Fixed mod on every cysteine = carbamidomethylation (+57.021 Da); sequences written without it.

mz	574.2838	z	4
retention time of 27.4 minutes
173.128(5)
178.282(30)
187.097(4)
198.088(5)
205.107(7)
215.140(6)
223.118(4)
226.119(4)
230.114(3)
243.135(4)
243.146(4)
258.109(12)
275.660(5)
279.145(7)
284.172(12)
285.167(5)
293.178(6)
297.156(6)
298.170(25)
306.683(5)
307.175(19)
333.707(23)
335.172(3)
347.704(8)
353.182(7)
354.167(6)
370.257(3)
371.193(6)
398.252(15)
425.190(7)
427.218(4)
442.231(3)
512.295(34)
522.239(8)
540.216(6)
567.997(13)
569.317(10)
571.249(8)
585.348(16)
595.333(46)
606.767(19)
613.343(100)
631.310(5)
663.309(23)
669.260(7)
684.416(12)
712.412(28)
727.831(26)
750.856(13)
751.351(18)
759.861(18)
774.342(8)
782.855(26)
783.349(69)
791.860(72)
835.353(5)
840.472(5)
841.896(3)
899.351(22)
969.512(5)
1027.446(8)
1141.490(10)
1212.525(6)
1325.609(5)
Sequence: RAGINTVQELANKTEEDMM[+15.9949]K
Confidence in the match: 50%
Close rivals: RAGINTVQELANKTEEDM[+15.9949]MK (50%)
The peaks do not settle the modification site.
Fragment matches, taking the likeliest candidate: 613.343 = b6, 791.860 = y13++, 783.349 = y13-NH3++, 595.333 = b6-H2O, 512.295 = b5, 712.412 = b7, 782.855 = y13-H2O++, 727.831 = y12++, 298.170 = b6-H2O++, 663.309 = y11++, 899.351 = y7, 307.175 = b6++, 606.767 = y10++, 759.861 = y13-CH4SO++, 585.348 = a6, 398.252 = b4, 684.416 = a7, 258.109 = QE internal, 1141.490 = y9, 571.249 = y9++, 347.704 = b7-H2O++, 1027.446 = y8, 353.182 = QEL-H2O internal, 425.190 = y3, 669.260 = y5, 215.140 = EL-CO internal, 540.216 = y4, 371.193 = QEL internal, 1212.525 = y10, 285.167 = b3, 631.310 = y11-CH4SO++, 1325.609 = y11, 840.472 = b8, 969.512 = b9, 835.353 = y7-CH4SO, 243.135 = EL internal, 243.146 = NK internal, 230.114 = QE-CO internal, 370.257 = a4, 442.231 = QELA internal

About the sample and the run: The sample: organism: Bacillus subtilis; material: purified RNA polymerase complex; genotype: RNAP from helD and rpoE (delta) deletion strain; treatment: delta added; extract: SEC-enriched crosslinked peptides; fraction: SEC fraction 8. Proteolytic enzyme: trypsin. Measurements were performed with Orbitrap Fusion Lumos as the instrument.